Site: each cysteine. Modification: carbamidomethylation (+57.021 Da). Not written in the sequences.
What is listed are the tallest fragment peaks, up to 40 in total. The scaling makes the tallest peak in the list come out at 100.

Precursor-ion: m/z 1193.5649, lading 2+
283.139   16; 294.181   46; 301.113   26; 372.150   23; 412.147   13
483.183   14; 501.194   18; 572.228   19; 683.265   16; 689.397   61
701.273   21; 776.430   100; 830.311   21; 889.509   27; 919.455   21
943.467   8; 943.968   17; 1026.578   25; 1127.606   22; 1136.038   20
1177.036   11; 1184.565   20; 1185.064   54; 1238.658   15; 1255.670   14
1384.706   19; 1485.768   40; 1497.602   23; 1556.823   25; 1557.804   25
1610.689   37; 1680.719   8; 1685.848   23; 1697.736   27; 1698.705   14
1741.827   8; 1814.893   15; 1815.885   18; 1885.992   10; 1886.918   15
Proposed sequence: N(deam)GQAEAEEATEQTHISPNAIFK
Confidence in the match: 99%
Precursor error: +2.8 ppm
Backbone bonds with an ion: 16 of 21
Protein match: Transcription factor SOX-9 (SOX9, P48436)
Residues: 184-205
Neutral mass: 2385.115 Da
Residues whose order the peaks leave open: G2-Q3, P17-I20, F21-K22
Ions assigned: 776.430 is y7, 689.397 is y6, 1185.064 is prec-NH3++, 294.181 is y2, 1485.768 is y13, 1610.689 is b15, 1697.736 is b16, 889.509 is y8, 301.113 is b3, 1556.823 is y14, 1026.578 is y9, 372.150 is b4, 1685.848 is y15, 1497.602 is b14, 1127.606 is y10, 830.311 is b8, 701.273 is b7, 1136.038 is y21++, 1184.565 is prec-H2O++, 1384.706 is y12, 572.228 is b6, 501.194 is b5, 1815.885 is y16 M+1, 943.968 is y17++ M+1, 283.139 is int(PNA), 683.265 is b7-H2O, 1238.658 is y11-NH3, 1814.893 is y16, 483.183 is b5-H2O, 1255.670 is y11, 943.467 is y17++, 1680.719 is b16-NH3

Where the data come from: The sample was prepared from Homo sapiens. Protein digestion was performed with trypsin. These are HCD spectra.